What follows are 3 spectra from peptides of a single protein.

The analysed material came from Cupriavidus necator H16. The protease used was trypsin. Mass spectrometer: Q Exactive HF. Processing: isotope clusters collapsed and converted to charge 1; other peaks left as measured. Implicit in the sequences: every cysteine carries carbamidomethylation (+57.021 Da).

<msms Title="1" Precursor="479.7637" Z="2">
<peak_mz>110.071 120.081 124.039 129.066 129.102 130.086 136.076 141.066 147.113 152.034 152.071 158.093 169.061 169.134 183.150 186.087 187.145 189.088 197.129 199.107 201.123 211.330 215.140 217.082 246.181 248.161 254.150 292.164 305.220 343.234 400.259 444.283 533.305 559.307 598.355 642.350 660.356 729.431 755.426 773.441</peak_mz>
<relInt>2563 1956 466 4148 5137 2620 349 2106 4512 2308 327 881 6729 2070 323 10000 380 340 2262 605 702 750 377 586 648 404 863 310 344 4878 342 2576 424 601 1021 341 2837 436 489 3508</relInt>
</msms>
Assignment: GQLTDTPVK
ID confidence: very strong
Could also be: none in contention
Assignments:
mz,ion
129.10,y1-H2O
130.09,y1-NH3
147.11,y1
158.09,a2
169.06,b2-NH3
169.13,int(PV-CO)
186.09,b2
187.15,int(LT-CO)
189.09,int(TD-CO)
197.13,int(PV)
199.11,int(TP)
215.14,int(LT)
217.08,int(TD)
246.18,y2
343.23,y3
444.28,y4
559.31,y5
642.35,y6-H2O
660.36,y6
755.43,y7-H2O
773.44,y7

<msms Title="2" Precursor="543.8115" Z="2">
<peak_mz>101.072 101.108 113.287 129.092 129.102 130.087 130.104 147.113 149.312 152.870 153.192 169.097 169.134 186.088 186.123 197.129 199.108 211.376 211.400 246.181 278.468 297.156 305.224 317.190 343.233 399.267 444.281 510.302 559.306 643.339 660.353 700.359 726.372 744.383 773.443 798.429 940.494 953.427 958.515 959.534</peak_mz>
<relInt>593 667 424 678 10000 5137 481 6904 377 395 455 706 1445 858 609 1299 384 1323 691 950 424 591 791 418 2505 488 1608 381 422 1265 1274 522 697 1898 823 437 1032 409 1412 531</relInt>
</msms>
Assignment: KGQLTDTPVK
ID confidence: very strong
Could also be: none in contention
Assignments:
mz,ion
101.07,Imm-Q
101.11,a1
129.10,y1-H2O
130.09,y1-NH3
130.10,y1-H2O iso1
147.11,y1
169.10,b2-NH3
169.13,int(PV-CO)
186.09,int(GQ)
186.12,b2
197.13,int(PV)
199.11,int(TP)
246.18,y2
297.16,b3-NH3
343.23,y3
444.28,y4
510.30,b5-H2O
559.31,y5
643.34,b6
660.35,y6
726.37,b7-H2O
744.38,b7
773.44,y7
940.49,b9
958.52,y9

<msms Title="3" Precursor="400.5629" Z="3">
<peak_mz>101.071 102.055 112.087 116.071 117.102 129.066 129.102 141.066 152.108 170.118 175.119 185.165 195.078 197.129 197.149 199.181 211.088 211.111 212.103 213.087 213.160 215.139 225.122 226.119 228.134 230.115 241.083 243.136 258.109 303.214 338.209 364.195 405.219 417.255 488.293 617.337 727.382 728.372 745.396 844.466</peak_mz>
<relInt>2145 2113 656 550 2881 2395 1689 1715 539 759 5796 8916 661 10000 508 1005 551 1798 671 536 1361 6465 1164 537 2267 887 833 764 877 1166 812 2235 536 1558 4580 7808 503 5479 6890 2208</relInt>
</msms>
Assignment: ELLVQEANKR
ID confidence: very strong
Could also be: none in contention
Assignments:
mz,ion
101.07,Imm-Q
102.06,a1
112.09,Imm-R-NH3
175.12,y1
185.17,int(LV-CO)
213.16,int(LV)
215.14,a2
225.12,b2-H2O
228.13,int(VQ)
230.12,int(QE-CO)
243.14,b2
258.11,int(QE)
303.21,y2
338.21,b3-H2O
364.20,y6-H2O++
417.26,y3
488.29,y4
617.34,y5
727.38,y6-H2O
728.37,y6-NH3
745.40,y6
844.47,y7

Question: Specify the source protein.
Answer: peptidylprolyl isomerase (H16_A1514, Q0KBH5).

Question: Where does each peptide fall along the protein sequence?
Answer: ELLVQEANKR (66-75), KGQLTDTPVK (198-207), GQLTDTPVK (199-207).

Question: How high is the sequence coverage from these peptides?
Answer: 8% coverage, from 20 of 264 residues.